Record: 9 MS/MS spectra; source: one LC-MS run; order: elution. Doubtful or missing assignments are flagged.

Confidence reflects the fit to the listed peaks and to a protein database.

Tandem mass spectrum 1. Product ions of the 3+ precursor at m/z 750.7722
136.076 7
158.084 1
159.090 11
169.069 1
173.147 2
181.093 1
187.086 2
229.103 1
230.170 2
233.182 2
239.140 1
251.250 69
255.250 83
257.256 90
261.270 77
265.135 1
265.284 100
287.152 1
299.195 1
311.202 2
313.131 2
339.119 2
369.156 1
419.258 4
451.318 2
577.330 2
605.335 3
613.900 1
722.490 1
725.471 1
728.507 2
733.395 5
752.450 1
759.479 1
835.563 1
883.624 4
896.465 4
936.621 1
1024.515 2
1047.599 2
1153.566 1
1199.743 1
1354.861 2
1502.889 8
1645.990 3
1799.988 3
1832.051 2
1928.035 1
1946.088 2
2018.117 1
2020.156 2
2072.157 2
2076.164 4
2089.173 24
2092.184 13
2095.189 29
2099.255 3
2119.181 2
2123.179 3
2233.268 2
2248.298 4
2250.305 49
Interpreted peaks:
m/z 136.08: Imm-Y
m/z 159.09: Imm-W
m/z 419.26: b1+
m/z 451.32: y1+
m/z 605.34: b2+
m/z 613.90: y5++
m/z 733.40: b3+
m/z 883.62: y2+
m/z 896.47: b4+
m/z 1024.52: b5+
m/z 1153.57: b6+
m/z 1354.86: y6+
m/z 1645.99: y8+
m/z 1799.99: b9+
m/z 1832.05: y9+
m/z 2250.31: parent+
Shortlist:
1. (+304.21)-NWQYQETIK(+304.21)K(+304.21) (probable, 90%)

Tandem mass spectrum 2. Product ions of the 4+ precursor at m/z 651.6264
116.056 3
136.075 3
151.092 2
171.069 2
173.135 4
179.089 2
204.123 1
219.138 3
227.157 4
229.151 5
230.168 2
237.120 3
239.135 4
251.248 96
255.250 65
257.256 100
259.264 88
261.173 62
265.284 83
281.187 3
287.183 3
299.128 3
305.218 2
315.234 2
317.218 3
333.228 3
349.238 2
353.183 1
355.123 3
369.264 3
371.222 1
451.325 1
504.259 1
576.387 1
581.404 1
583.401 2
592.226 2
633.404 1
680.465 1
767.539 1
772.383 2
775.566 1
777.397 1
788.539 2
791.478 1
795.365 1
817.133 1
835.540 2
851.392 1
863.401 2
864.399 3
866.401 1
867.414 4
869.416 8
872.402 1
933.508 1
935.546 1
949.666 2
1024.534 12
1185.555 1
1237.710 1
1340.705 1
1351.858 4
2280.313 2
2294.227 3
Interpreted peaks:
m/z 305.22: whole tag
m/z 369.26: b1++
m/z 451.33: y1+
m/z 504.26: y5-NH3++
m/z 949.67: b3+
m/z 1024.53: y5+
m/z 1351.86: b7+
Shortlist:
1. (+304.21)-K(+304.21)VLISDSLDPC(+57.02)C(+57.02)RK(+304.21) (probable, 90%)

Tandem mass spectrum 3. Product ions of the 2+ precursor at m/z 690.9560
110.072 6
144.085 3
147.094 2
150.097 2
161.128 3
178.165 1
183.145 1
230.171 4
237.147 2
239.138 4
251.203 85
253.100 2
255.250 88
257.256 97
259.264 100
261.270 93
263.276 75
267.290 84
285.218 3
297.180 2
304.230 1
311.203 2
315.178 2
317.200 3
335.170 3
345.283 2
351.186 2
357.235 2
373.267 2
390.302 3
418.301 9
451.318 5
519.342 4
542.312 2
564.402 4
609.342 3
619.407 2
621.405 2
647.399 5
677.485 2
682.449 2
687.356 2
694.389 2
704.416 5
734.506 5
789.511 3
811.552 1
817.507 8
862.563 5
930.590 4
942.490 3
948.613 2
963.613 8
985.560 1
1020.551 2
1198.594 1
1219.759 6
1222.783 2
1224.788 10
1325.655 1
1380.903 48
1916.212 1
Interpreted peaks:
m/z 390.30: a1+
m/z 418.30: b1+
m/z 451.32: y1+
m/z 519.34: b2+
m/z 564.40: y2+
m/z 619.41: a3+
m/z 647.40: b3+
m/z 677.49: y3+
m/z 704.42: b4+
m/z 734.51: y4+
m/z 789.51: a5+
m/z 817.51: b5+
m/z 862.56: y5+
m/z 930.59: b6+
m/z 963.61: y6+
m/z 1380.90: parent+
Shortlist:
1. (+304.21)-ITQGLLK(+304.21) (probable, 90%)

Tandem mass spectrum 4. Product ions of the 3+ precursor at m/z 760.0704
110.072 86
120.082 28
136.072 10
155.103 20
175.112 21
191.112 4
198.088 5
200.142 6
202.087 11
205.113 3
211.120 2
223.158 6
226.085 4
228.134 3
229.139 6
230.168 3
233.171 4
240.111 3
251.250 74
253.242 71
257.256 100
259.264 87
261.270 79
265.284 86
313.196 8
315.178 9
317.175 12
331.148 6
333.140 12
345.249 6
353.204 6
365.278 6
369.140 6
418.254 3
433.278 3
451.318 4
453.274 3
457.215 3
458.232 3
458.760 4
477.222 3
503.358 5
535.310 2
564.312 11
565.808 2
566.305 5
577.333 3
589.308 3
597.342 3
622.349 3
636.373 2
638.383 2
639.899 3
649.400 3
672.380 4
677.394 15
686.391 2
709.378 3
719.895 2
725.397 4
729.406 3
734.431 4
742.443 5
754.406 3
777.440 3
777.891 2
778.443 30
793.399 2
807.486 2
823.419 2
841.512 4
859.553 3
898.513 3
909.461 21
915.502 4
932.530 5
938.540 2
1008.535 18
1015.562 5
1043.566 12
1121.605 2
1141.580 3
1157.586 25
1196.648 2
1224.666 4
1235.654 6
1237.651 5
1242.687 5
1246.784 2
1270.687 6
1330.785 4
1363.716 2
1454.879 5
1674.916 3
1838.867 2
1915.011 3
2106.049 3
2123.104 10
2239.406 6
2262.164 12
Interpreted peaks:
m/z 110.07: Imm-H
m/z 120.08: Imm-F
m/z 433.28: b2+
m/z 564.31: b3+
m/z 649.40: a4+
m/z 677.39: b4+
m/z 719.90: b11-H2O++
m/z 754.41: parent-NH3+++
m/z 778.44: b5+
m/z 909.46: y8+
m/z 915.50: b6+
m/z 1008.54: y9+
m/z 1015.56: a7+
m/z 1043.57: b7+
m/z 1121.61: y10+
m/z 1157.59: b8+
m/z 1235.65: y11+
m/z 1242.69: a9+
m/z 1270.69: b9+
m/z 1363.72: y12+
Shortlist:
1. (+304.21)-GAMITHQNIVSNMAAFLR (confident, 99%)

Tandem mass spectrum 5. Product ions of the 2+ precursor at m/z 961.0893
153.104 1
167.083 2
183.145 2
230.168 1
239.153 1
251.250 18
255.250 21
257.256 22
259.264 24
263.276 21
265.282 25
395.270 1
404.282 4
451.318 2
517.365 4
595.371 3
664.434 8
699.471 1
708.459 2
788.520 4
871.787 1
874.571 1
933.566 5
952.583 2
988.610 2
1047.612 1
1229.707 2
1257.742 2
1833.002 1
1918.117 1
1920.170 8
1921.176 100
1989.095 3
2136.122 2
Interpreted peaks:
m/z 404.28: b1+
m/z 451.32: y1+
m/z 517.37: b2+
m/z 595.37: y3+
m/z 664.43: b3+
m/z 708.46: y4+
m/z 874.57: b5+
m/z 933.57: y6+
m/z 952.58: parent-NH3++
m/z 988.61: b6+
m/z 1047.61: y7+
m/z 1257.74: y9+
m/z 1921.18: parent+
Shortlist:
1. (+304.21)-VLFPLNPQLGSK(+304.21) (probable, 90%)

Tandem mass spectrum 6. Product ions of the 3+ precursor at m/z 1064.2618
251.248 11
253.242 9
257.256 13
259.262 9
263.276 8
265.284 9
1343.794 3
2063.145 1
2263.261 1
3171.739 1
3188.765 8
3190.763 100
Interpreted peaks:
m/z 1343.79: b7+
m/z 2063.15: b14+
m/z 2263.26: b16+
m/z 3190.76: parent+
Shortlist:
1. (+304.21)-AVTGYK(+304.21)DPYSGTTISLFQAMK(+304.21) (possible, 60%)
2. another sequence or form (possible, 40%)

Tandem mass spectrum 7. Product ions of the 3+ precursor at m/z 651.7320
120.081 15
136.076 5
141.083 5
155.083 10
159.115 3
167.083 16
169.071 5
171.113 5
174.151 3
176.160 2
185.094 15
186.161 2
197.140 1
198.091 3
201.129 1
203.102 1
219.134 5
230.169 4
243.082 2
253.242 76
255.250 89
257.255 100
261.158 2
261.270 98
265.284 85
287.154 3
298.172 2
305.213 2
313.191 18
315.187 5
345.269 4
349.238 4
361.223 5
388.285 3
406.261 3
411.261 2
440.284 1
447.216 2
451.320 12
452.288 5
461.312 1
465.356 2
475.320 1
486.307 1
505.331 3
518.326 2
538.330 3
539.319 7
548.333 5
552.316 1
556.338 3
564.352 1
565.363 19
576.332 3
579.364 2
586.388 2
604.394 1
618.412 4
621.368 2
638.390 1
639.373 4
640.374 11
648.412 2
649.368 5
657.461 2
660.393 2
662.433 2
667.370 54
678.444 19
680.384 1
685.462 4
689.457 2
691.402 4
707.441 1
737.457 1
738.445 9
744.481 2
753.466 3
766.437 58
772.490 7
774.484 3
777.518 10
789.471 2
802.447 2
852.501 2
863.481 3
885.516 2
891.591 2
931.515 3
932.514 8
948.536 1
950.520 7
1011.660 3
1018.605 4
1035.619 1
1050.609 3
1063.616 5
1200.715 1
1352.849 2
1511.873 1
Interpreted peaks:
m/z 120.08: Imm-F
m/z 305.21: whole tag
m/z 411.26: internal PSIL
m/z 440.28: internal LVLN
m/z 451.32: y1+
m/z 452.29: b1+
m/z 539.32: b2+
m/z 548.33: y2-NH3+
m/z 565.36: y2+
m/z 639.37: a3+
m/z 649.37: b3-H2O+
m/z 667.37: b3+
m/z 678.44: y3+
m/z 738.45: a4+
m/z 766.44: b4+
m/z 777.52: y4+
m/z 863.48: b5+
m/z 932.51: b6-H2O+
m/z 950.52: b6+
m/z 1035.62: a7+
m/z 1063.62: b7+
Shortlist:
1. (+304.21)-FSQVPSILVLNK(+304.21) (probable, 90%)
Probable co-eluting peptide: (+304.21)-TVIPGMPTVIPPGLTR (3+, m/z 651.72): b2+ 505.33, b3+ 618.41, y6+ 640.37, y7+ 753.47, b5+ 772.49

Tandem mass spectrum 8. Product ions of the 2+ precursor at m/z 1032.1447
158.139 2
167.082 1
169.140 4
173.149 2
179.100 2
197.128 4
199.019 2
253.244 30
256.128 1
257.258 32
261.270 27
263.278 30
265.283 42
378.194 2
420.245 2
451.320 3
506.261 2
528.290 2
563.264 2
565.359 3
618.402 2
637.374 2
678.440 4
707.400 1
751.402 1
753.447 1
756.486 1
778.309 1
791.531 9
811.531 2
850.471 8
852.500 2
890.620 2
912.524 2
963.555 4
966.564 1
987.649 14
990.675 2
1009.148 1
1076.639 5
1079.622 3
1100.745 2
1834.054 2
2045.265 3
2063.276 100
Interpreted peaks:
m/z 420.25: b1+
m/z 451.32: y1+
m/z 565.36: y2+
m/z 678.44: y3+
m/z 751.40: b4+
m/z 791.53: y4+
m/z 850.47: b5+
m/z 963.56: b6+
m/z 987.65: y6+
m/z 1076.64: b7+
m/z 1100.75: y7+
m/z 2063.28: parent+
Shortlist:
1. (+304.21)-DSMLVLLPVLLNK(+304.21) (probable, 90%)

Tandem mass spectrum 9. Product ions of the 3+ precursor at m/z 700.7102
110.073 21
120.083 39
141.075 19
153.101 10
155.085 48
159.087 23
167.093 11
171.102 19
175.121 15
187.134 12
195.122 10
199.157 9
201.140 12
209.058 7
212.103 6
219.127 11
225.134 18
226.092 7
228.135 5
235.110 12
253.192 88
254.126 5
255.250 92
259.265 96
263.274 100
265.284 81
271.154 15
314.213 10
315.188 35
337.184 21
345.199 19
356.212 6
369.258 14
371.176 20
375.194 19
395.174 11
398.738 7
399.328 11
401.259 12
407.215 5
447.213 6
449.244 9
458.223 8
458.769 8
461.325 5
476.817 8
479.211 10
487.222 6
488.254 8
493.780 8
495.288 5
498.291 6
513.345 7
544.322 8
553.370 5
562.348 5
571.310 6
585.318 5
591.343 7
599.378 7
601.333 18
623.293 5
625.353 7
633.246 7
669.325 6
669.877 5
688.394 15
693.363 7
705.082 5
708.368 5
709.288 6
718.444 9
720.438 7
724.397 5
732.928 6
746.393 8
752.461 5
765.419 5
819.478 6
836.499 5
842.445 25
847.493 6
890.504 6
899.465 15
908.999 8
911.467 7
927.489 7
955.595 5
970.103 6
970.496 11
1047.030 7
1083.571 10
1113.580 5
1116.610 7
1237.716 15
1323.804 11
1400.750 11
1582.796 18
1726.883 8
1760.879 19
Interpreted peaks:
m/z 120.08: Imm-F
m/z 175.12: y1+
m/z 356.21: b3+
m/z 488.25: y6+
m/z 571.31: b5+
m/z 601.33: y7+
m/z 765.42: y17++
m/z 842.45: y10+
m/z 899.47: y11+
m/z 970.50: y12+
m/z 1083.57: y13+
m/z 1113.58: b10-NH3+
m/z 1726.88: b18+
Shortlist:
1. (+42.01)-SLLQSALDFLAGPGSLGGAAGR (probable, 90%)

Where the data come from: This sample is of Cricetulus griseus origin. For digestion, trypsin was used. The mass spectrometer used for acquisition was timsTOF Pro.